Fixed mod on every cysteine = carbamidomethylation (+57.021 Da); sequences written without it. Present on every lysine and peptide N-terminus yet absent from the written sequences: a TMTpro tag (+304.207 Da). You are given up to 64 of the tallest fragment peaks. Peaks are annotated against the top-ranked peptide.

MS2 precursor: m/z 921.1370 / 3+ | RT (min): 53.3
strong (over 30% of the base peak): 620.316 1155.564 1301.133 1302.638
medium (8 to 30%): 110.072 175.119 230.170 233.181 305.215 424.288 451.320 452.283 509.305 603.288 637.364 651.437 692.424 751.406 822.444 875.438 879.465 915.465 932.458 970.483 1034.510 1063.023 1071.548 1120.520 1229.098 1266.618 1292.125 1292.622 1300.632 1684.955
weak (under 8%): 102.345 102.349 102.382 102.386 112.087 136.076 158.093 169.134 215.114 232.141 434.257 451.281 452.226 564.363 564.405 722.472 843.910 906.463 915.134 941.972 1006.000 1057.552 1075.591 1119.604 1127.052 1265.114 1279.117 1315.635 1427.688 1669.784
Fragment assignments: 175.119 y1+ +R | 232.141 y2+ +G | 452.226 y4+ +GY | 620.316 y6+ +PA | 875.438 y9+ +PGT | 932.458 y10+ +G | 1120.520 y12+ +GM | 843.910 y18++ | 941.972 y20++ +PV | 970.483 y21++ +G | 1006.000 y22++ +A | 1034.510 y23++ +G | 1063.023 y24++ +G | 1127.052 y25++ +Q | 1155.564 y26++ +G | 452.283 b1+ +F | 509.305 b2+ +G | 637.364 b3+ +Q | 751.406 b5+ +GG | 822.444 b6+ +A | 879.465 b7+ +G | 1075.591 b9+ +PV | 1071.548 b21++ | 158.093 y1-NH3+ | 215.114 y2-NH3+ | 603.288 y6-NH3+ | 1427.688 y15-NH3+ | 1669.784 y18-NH3+ | 906.463 b17-H2O++ | 424.288 a1+ | 915.134 precursor-H2O+++ | 112.087 immonium R-NH3 | 136.076 immonium Y | 305.215 tag ion | 915.465 precursor-H2O+++ 13C
Peptide candidates: {"FGQGGAGPVGGQGPR(+14.02)GMGPGTPAGYGR": "highly likely"}
Modifications: methylation on R15; Chemical formula: C113[13C]7H186N36[15N]2O35S; Calculated monoisotopic mass: 2760.3839 Da; Error: +1.9 ppm; Explained intensity: 51%; From protein: Splicing factor, proline- and glutamine-rich (SFPQ, P23246)

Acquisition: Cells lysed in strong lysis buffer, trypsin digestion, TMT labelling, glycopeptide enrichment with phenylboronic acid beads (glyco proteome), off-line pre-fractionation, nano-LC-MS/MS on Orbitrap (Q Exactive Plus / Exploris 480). Sample details: organism: Homo sapiens; influenza A virus; strain: A549; material: cells; fraction: F13. The sample was digested using trypsin. The technique used to fragment the peptides was HCD.